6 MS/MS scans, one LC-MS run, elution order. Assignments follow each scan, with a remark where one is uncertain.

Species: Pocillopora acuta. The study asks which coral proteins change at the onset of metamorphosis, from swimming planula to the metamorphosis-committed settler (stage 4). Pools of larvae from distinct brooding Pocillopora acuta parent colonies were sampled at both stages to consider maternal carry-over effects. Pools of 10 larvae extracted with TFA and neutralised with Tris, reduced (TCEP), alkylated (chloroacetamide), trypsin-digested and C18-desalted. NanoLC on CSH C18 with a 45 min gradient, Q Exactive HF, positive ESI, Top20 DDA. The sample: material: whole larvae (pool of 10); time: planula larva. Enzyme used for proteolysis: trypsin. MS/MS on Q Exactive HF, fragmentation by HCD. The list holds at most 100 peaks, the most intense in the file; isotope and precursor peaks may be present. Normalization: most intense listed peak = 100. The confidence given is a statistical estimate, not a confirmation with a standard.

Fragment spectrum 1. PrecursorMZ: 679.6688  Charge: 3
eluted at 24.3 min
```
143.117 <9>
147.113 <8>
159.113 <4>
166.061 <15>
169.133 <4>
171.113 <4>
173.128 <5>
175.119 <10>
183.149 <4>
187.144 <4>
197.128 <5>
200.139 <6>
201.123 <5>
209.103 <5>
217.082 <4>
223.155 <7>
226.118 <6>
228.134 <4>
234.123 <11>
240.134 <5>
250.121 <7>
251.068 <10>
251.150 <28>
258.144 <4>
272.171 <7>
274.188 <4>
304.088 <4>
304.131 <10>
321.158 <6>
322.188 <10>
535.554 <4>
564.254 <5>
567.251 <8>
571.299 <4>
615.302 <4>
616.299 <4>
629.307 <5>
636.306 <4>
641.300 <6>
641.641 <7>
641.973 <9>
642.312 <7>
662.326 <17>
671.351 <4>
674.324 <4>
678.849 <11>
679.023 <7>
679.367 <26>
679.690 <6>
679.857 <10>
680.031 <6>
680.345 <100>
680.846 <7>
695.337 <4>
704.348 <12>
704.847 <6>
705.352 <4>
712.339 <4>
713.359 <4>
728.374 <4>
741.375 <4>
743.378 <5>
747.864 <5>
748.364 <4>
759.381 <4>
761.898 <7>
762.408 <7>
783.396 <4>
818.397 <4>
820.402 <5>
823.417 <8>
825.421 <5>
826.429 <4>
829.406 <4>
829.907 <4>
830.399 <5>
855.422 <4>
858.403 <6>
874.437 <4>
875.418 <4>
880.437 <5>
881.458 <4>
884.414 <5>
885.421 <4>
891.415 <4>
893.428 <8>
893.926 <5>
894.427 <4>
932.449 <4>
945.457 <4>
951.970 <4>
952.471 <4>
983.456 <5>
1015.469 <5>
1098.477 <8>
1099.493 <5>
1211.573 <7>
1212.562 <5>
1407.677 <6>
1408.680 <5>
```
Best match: none found
Measured neutral mass: 2035.985 Da

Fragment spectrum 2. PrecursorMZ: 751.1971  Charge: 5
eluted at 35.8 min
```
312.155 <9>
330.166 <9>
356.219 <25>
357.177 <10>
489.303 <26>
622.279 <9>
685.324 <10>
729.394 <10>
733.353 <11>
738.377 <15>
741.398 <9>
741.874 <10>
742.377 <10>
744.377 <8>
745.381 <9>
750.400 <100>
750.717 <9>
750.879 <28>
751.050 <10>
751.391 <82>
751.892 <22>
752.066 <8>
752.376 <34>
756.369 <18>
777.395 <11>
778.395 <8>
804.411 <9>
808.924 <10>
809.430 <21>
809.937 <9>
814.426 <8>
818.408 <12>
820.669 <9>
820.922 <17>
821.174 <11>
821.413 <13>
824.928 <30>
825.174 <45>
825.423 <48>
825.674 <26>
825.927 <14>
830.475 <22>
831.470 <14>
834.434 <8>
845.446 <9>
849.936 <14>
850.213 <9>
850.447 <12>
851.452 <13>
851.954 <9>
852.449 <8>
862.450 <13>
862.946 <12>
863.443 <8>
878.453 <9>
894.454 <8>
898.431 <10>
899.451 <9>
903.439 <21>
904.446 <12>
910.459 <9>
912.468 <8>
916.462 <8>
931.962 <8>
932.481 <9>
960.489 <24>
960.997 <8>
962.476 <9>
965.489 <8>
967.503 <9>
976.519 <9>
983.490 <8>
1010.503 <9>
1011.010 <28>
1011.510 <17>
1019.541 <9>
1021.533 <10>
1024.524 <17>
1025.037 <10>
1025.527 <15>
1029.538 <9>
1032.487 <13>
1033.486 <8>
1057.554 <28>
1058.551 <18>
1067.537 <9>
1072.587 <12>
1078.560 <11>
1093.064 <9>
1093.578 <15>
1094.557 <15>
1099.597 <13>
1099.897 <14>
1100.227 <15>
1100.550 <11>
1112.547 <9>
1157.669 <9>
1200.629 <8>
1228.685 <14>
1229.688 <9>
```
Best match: IEIVPNKDDNTLTIHDTGIGM[Oxidation]TKADLVNNLGTIAK at M+1 [80%]
Measured neutral mass: 3750.949 Da (M+1 peak)
Peak identities: 489.303 [y5], 356.219 [b3], 960.489 [b17++], 830.475 [y8], 1024.524 [b9], 1025.527 [b9 iso1], 1228.685 [y12], 1229.688 [y12 iso1], 1157.669 [y11], 1093.064 [y21++], 960.997 [b17++ iso1]

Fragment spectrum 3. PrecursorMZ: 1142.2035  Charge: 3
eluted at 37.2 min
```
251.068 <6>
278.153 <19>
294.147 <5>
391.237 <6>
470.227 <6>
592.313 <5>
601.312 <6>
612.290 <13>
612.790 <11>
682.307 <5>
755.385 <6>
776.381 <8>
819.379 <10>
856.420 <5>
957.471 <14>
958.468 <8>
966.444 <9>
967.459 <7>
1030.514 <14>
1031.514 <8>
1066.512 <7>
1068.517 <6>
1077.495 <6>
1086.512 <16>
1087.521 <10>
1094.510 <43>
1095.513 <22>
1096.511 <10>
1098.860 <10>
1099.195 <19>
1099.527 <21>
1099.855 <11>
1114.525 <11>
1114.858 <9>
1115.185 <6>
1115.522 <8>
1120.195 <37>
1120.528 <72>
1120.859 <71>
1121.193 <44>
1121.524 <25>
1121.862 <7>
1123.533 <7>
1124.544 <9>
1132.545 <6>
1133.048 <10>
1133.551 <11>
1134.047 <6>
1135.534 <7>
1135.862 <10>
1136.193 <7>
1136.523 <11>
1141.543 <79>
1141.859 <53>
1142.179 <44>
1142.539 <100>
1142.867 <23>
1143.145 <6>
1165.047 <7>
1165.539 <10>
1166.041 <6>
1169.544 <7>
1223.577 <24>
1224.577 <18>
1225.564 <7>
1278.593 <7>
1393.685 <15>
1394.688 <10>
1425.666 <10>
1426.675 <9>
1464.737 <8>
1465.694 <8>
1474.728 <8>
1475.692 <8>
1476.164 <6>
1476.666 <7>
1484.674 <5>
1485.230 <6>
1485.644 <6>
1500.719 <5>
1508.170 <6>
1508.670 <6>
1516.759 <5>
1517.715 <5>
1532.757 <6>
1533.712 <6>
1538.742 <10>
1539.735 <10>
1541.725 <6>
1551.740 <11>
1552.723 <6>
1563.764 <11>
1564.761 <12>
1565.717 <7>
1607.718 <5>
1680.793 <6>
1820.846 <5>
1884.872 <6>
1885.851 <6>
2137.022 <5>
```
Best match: FRAPEAMFQPSFFGMESAGIHETTYNSIMK [75%]
Measured neutral mass: 3423.589 Da
Peak identities: 1223.577 [y10], 278.153 [y2], 1224.577 [y10 iso1], 1086.512 [y9], 1393.685 [y12], 957.471 [y8], 612.290 [y10++], 612.790 [y10++ iso1], 1551.740 [y14], 1538.742 [b13-H2O], 1539.735 [b13-H2O iso1], 1165.539 [y21-H2O++ iso1], 1087.521 [y9 iso1], 1394.688 [y12 iso1], 958.468 [y8 iso1], 1464.737 [y13], 776.381 [y14++], 1225.564 [b22-H2O++], 1165.047 [y21-H2O++], 601.312 [b5], 755.385 [y6], 391.237 [y3], 1166.041 [y21-H2O++ iso2], 1068.517 [y9-H2O], 470.227 [y8-H2O++], 1533.712 [y14-H2O], 1680.793 [y15], 1552.723 [y28-NH3++], 592.313 [y5], 856.420 [y7]

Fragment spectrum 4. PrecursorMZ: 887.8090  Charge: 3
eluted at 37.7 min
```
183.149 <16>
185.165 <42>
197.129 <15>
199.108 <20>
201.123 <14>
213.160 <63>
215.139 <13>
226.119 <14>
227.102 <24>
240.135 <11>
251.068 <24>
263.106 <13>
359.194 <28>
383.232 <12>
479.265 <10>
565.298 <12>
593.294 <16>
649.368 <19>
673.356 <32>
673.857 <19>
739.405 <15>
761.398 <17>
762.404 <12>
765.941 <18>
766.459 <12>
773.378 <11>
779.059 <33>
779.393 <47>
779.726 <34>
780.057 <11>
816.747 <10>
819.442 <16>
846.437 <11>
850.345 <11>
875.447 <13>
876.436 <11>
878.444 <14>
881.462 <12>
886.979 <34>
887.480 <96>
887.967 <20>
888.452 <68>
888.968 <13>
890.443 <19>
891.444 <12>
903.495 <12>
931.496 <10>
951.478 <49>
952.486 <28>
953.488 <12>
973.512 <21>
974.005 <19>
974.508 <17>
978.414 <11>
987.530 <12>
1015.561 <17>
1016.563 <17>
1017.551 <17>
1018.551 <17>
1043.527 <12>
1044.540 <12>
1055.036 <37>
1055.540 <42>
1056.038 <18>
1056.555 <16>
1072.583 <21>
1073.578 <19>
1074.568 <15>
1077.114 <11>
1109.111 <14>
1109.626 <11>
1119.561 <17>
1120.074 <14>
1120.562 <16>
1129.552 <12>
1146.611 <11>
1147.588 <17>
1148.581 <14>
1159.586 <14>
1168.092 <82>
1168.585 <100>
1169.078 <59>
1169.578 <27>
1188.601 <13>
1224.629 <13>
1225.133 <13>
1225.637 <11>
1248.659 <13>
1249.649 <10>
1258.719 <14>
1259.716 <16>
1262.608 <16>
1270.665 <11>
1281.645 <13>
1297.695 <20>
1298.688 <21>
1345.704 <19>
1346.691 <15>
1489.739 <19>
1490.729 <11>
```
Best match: VLLPEYGGTKINLDEKEYFIYR at M+1 [99%]
Intensity explained: 42%
Measured neutral mass: 2660.405 Da (M+1 peak)
Stretches of unproven order: V1-L2, G7-I11, N12-L13, Y18-R22
Peak identities: 1168.585 [y19++ iso1], 1168.092 [y19++], 213.160 [b2], 1169.078 [y19++ iso2], 779.393 [y19+++ iso1], 1055.540 [y17++ iso1], 185.165 [a2], 1055.036 [y17++], 779.726 [y19+++ iso2], 779.059 [y19+++], 1169.578 [y19++ iso3], 973.512 [y16++], 974.005 [y16++ iso1], 1489.739 [y11], 890.443 [y6], 1056.038 [y17++ iso2], 1147.588 [y8], 974.508 [y16++ iso2], 1018.551 [y7], 1119.561 [y18++], 761.398 [y5], 1262.608 [y9], 1159.586 [y19-NH3++], 1224.629 [y20++], 1225.133 [y20++ iso1], 881.462 [prec-H2O+++], 762.404 [y5 iso1], 1129.552 [y8-H2O], 565.298 [y8-H2O++], 891.444 [y6 iso1], 1225.637 [y20++ iso2], 780.057 [y19+++ iso3]

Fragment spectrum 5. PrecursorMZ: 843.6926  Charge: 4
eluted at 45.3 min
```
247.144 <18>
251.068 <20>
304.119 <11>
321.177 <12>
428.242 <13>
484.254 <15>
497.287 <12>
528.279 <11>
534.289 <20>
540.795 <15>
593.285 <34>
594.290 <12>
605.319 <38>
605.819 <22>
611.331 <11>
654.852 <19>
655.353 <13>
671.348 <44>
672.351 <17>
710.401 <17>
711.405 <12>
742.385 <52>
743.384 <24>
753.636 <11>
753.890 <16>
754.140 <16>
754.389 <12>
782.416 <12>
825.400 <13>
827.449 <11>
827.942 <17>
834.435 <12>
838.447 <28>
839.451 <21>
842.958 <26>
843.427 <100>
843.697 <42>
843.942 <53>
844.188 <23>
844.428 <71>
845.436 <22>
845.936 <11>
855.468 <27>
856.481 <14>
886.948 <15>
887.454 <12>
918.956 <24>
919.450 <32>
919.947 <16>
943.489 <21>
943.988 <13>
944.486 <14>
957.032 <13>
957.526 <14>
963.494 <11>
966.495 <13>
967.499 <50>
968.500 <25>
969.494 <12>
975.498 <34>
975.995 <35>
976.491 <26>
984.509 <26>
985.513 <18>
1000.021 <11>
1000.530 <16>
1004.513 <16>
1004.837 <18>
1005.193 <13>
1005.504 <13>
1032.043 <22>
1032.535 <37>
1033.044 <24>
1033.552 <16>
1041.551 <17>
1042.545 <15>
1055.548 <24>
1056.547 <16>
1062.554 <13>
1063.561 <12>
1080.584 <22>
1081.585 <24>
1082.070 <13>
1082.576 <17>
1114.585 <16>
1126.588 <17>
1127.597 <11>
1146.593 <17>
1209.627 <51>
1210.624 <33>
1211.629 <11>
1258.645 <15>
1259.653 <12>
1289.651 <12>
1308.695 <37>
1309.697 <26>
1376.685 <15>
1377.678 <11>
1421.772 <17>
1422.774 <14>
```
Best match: FVIHNVQELEVLLM[Oxidation]ANKSYAAEIAHNVSSK at M+1 [99%]
Intensity explained: 60%
Measured neutral mass: 3370.741 Da (M+1 peak)
Stretches of unproven order: F1-V2, Q7-E8, M14-K17, N26-V27, S28-K30
Peak identities: 742.385 [y7], 1209.627 [b10], 967.499 [b8], 671.348 [y6], 605.319 [b10++], 1308.695 [b11], 975.995 [y18++ iso1], 975.498 [y18++], 1210.624 [b10 iso1], 919.450 [y17++ iso1], 855.468 [y8], 984.509 [y9], 1309.697 [b11 iso1], 976.491 [y18++ iso2], 968.500 [b8 iso1], 1055.548 [y10], 918.956 [y17++], 1081.585 [b9 iso1], 743.384 [y7 iso1], 1032.043 [y19++], 605.819 [b10++ iso1], 1080.584 [b9], 943.489 [y18-CH4SO++], 534.289 [y5], 654.852 [b11++], 985.513 [y9 iso1], 247.144 [b2], 710.401 [b6], 1421.772 [b12], 1041.551 [b18++], 1126.588 [y11], 672.351 [y6 iso1], 919.947 [y17++ iso2], 1004.513 [y27+++], 1056.547 [y10 iso1], 1114.585 [b19-NH3++], 753.890 [y27++++ iso1], 754.140 [y27++++ iso2], 886.948 [y17-CH4SO++], 484.254 [b8++], 1376.685 [y13], 540.795 [b9++], 1258.645 [b22++], 1422.774 [b12 iso1], 944.486 [y18-CH4SO++ iso2], 966.495 [y9-H2O], 655.353 [b11++ iso1], 943.988 [y18-CH4SO++ iso1], 428.242 [y8++], 754.389 [y27++++ iso3], 321.177 [y3], 497.287 [b4], 887.454 [y17-CH4SO++ iso1], 1289.651 [y12], 711.405 [b6 iso1], 1211.629 [b10 iso2], 528.279 [y10++], 1127.597 [y11 iso1], 611.331 [b5], 1377.678 [y13 iso1], 753.636 [y27++++]

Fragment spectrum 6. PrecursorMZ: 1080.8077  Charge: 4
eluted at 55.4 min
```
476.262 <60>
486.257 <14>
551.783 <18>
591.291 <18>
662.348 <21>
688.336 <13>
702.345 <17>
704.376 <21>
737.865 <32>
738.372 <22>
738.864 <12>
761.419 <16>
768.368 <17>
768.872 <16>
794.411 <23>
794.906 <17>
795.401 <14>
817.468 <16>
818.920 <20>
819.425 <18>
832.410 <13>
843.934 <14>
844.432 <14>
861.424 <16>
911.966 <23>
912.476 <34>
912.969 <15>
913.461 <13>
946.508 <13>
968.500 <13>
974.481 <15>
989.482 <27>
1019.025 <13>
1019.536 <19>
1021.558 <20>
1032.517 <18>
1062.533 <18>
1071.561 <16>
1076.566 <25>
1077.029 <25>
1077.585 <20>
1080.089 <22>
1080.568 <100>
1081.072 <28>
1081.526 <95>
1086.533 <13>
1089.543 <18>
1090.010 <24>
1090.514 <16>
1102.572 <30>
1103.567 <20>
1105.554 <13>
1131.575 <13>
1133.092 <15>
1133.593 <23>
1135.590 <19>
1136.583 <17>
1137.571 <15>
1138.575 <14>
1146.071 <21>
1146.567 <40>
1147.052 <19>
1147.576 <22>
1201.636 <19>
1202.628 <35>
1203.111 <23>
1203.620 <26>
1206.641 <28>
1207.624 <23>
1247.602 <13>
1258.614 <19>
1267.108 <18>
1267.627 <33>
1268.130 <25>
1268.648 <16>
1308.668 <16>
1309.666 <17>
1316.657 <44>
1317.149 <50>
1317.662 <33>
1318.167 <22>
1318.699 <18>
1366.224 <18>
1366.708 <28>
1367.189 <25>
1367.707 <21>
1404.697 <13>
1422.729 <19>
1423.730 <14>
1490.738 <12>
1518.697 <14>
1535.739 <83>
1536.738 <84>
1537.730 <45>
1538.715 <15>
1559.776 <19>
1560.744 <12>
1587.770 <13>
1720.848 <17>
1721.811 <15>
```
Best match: VKQVM[+15.9949]DSGQLVSDALVVELIDDNLGKPECANGFLLDGFPR at M+2 [85%]; or VKQVM[+15.9949]DSGQLVSDALVVELIDDN[+0.9840]LGKPECANGFLLDGFPR at M+1 [5%]
The extra dalton could be deamidation or an isotope peak.
Measured neutral mass: 4319.202 Da (M+2 peak)
Peak identities (best match): 1536.738 [y14 iso1], 1535.739 [y14], 476.262 [y4], 1317.149 [y24++ iso1], 1537.730 [y14 iso2], 1316.657 [y24++], 1146.567 [y21++ iso1], 1317.662 [y24++ iso2], 737.865 [b14++], 1102.572 [b10], 1206.641 [y11], 989.482 [b9], 794.411 [b15++], 1318.167 [y24++ iso3], 738.372 [b14++ iso1], 1146.071 [y21++], 704.376 [y6], 1021.558 [y9], 1103.567 [b10 iso1], 1135.590 [y10], 1258.614 [y23-NH3++], 1422.729 [y26++], 1201.636 [b11], 591.291 [y5], 1267.108 [y23++], 551.783 [b10++], 702.345 [b13++], 1720.848 [y16], 1136.583 [y10 iso1], 768.368 [y14++], 794.906 [b15++ iso1], 817.468 [y7], 861.424 [b8], 768.872 [y14++ iso1], 974.481 [y18++], 844.432 [b16++ iso1], 843.934 [b16++], 1518.697 [y14-NH3], 795.401 [b15++ iso2], 688.336 [y19+++], 946.508 [y8-H2O], 832.410 [y15++]